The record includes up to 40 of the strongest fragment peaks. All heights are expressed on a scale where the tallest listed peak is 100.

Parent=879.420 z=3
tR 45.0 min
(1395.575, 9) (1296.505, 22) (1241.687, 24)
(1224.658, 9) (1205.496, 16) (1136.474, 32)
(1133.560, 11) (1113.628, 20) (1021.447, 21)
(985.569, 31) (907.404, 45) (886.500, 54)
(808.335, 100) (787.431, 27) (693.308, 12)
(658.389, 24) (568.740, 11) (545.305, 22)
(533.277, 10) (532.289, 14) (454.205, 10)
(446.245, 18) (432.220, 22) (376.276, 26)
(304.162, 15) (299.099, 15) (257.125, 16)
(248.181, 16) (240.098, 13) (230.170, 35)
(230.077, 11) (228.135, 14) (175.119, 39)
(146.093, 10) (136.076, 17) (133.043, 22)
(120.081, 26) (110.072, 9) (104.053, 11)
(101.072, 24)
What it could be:
1) [TMT6plex]-TDSC[Carbamidomethyl]DVNDC[Carbamidomethyl]VQQVVELLQER (confidence 99%)
Mods: a TMT 6/10/11-plex tag on the N-terminus, carbamidomethylation on C4 and carbamidomethylation on C9 | Molecular formula: C104[13C]4H179N30[15N]O41S2 | Calculated monoisotopic mass: 2635.2421 Da | Explained intensity: 77% | Bond coverage: 18 of 19 | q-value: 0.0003 | Organism: Homo sapiens | Neutral mass: 2635.238 Da | Order not fixed by the main ion series: T1-D2
Identified fragments: {"175.119": "y_1 +R", "304.162": "y_2 +E", "432.220": "y_3 +Q", "545.305": "y_4 +L", "658.389": "y_5 +L", "787.431": "y_6 +E", "886.500": "y_7 +V", "985.569": "y_8 +V", "1113.628": "y_9 +Q", "1241.687": "y_10 +Q", "446.245": "b_2 +[TMT6plex]-TD", "533.277": "b_3 +S", "693.308": "b_4 +C[Carbamidomethyl]", "808.335": "b_5 +D", "907.404": "b_6 +V", "1021.447": "b_7 +N", "1136.474": "b_8 +D", "1296.505": "b_9 +C[Carbamidomethyl]", "1395.575": "b_10 +V", "1224.658": "y_10-NH3", "228.135": "internal VQ", "230.077": "internal ND", "257.125": "internal QQ", "101.072": "Imm-Q", "133.043": "Imm-C(cam)", "230.170": "intact tag"}

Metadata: The sample was obtained from Homo sapiens. The protein sample was treated with trypsin for digestion. Fragmentation mode: HCD.